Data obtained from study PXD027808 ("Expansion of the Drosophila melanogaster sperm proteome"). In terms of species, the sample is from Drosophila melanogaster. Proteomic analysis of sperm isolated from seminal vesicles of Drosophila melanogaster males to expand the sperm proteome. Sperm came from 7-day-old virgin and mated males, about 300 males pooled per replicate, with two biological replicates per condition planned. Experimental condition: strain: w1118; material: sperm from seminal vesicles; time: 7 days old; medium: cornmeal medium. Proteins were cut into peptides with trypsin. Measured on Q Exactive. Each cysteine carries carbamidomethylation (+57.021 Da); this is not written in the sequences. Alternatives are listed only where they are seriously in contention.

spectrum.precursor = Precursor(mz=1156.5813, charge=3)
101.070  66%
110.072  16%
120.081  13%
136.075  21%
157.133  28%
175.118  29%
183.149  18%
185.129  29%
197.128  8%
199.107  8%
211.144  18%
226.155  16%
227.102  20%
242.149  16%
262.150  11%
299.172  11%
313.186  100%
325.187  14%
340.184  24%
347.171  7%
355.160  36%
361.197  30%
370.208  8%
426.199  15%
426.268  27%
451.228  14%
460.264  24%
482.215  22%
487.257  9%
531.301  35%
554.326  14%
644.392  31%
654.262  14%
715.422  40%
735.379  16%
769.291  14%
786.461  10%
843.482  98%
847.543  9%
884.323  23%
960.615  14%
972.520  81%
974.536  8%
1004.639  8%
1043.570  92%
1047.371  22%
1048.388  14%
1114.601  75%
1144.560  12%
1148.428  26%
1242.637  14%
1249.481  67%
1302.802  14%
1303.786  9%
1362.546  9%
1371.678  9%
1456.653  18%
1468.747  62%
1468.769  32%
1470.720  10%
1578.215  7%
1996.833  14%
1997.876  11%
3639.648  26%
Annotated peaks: 101.070 -> Imm-Q, 120.081 -> Imm-F, 136.075 -> Imm-Y, 175.118 -> y1, 197.128 -> b2-H2O, 325.187 -> b3-H2O, 482.215 -> y3, 654.262 -> y5, 769.291 -> y6, 884.323 -> y7, 1004.639 -> b9, 1047.371 -> y8, 1148.428 -> y9, 1249.481 -> y10, 1302.802 -> b12, 1362.546 -> y11
First choice: ITQPKPLLIGQLPIEFSETLTTYDDGDFCR
Confidence in the match: 90%
Chemical formula: C156H243N37O50S
Explained intensity: 23%
Backbone bonds with an ion: 11 of 29
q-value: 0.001
Protein match: Uncharacterized protein (CG13520, Q9W206)
Precursor neutral mass: 3466.722 Da
Order not fixed by the main ion series: I1-I9, G10-L12, P13-T19, G26-D27, F28-C29